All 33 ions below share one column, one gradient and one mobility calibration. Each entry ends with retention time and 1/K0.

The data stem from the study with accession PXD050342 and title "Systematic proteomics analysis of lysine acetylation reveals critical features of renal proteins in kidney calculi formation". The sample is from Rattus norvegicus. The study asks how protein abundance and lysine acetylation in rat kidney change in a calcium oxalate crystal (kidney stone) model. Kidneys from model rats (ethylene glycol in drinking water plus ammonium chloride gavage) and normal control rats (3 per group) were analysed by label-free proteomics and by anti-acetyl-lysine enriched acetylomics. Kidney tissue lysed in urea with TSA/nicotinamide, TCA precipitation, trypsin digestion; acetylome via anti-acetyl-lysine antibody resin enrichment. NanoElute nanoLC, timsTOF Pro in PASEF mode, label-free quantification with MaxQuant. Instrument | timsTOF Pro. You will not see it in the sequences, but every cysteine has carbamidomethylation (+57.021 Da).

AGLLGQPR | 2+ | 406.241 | 20.8 min | 0.776
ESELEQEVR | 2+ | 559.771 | 17.6 min | 0.903
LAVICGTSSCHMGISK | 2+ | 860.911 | 33.2 min | 1.151
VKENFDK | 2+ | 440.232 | 7.6 min | 0.808
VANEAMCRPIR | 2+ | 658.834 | 13.1 min | 0.981
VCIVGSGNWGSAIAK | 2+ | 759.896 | 53.2 min | 1.041
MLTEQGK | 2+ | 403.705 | 8.4 min | 0.766
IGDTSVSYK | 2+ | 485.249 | 14.6 min | 0.841
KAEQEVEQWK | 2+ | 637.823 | 12.8 min | 0.949
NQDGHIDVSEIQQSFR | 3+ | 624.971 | 47.5 min | 0.847
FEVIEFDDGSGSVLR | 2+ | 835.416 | 70.7 min | 1.088
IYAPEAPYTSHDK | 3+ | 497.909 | 23.4 min | 0.842
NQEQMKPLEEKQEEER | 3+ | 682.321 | 10.0 min | 0.939
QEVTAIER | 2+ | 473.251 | 15.8 min | 0.830
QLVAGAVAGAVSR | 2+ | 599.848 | 38.3 min | 0.963
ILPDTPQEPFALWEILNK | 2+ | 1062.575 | 83.0 min | 1.232
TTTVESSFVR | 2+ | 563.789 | 26.5 min | 0.893
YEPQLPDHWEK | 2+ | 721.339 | 37.4 min | 0.987
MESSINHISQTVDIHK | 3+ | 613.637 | 28.7 min | 0.905
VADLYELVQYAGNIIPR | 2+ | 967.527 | 83.8 min | 1.184
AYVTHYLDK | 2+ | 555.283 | 20.2 min | 0.913
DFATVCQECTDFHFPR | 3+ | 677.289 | 58.4 min | 0.918
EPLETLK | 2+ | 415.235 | 21.0 min | 0.838
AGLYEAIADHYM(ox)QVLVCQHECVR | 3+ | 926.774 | 78.9 min | 1.144
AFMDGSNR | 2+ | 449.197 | 13.1 min | 0.806
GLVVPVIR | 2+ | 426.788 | 53.4 min | 0.816
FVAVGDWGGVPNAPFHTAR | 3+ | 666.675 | 64.6 min | 0.876
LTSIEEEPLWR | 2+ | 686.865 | 56.4 min | 0.975
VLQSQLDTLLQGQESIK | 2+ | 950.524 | 67.4 min | 1.184
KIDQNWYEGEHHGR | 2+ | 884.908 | 12.1 min | 1.090
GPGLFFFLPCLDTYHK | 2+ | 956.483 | 81.6 min | 1.228
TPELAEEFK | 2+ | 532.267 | 36.6 min | 0.879
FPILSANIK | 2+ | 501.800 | 55.6 min | 0.845